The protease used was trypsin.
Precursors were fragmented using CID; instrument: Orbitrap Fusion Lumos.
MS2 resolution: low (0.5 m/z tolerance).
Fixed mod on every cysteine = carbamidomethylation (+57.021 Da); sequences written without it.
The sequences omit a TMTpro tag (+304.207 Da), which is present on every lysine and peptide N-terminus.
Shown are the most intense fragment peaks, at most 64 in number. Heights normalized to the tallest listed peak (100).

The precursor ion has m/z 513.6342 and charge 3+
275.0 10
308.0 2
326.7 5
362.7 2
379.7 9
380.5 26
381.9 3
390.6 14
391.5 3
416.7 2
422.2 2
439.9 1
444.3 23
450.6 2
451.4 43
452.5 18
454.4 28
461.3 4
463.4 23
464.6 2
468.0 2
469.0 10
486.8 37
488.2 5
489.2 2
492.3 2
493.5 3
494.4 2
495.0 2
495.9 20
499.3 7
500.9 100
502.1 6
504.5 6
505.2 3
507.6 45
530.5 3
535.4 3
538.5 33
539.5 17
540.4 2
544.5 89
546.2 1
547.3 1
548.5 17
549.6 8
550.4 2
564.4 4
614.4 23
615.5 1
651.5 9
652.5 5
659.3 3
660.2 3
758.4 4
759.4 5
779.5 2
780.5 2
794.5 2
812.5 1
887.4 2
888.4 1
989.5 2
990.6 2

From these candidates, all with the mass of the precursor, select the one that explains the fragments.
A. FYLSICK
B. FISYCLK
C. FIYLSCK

The answer is B. Matched b and y fragment ions: 5 for A, 9 for B and 4 for C.

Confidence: 98%
Fragment assignments: 444.3 y(4)++; 451.4 y(1); 507.6 parent-H2O+++; 544.5 y(6)++; 564.4 y(2)